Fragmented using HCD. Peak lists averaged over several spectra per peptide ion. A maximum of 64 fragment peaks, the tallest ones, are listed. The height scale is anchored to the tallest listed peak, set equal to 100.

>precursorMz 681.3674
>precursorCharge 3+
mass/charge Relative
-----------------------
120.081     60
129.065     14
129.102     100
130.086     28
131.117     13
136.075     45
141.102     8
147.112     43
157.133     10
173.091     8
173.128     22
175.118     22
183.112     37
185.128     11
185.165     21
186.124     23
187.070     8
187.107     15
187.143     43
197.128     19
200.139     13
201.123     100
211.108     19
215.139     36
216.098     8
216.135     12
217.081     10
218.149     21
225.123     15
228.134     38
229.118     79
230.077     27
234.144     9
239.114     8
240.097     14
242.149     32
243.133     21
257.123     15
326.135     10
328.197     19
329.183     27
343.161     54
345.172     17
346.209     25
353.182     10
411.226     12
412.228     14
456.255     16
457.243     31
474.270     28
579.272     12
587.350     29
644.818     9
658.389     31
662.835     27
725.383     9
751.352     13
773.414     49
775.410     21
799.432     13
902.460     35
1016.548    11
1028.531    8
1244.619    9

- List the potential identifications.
  * KDAKNKLNDLEDALQQAK (prob. 99%)

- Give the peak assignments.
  {"147.112": "y1", "218.149": "y2", "346.209": "y3", "474.270": "y4", "587.350": "y5", "658.389": "y6", "773.414": "y7", "902.460": "y8", "1244.619": "y11", "129.102": "y1-H2O", "130.086": "y1-NH3", "200.139": "y2-H2O", "201.123": "y2-NH3", "328.197": "y3-H2O", "329.183": "y3-NH3", "456.255": "y4-H2O", "457.243": "y4-NH3", "216.135": "a2", "343.161": "internal-LND"}

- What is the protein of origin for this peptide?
  Keratin, type II cytoskeletal 1 (KRT1, P04264), residues 438 to 455.

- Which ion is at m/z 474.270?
  The annotation at m/z 474.270 is y4, which stands for the last 4 residues (QQAK), charge 1+.

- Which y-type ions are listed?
  y1, y2, y3, y4, y5, y6, y7, y8 and y11.

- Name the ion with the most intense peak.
  The peak at m/z 201.123 comes from y2-NH3, that is, the last 2 residues (AK), charge 1+ after loss of ammonia.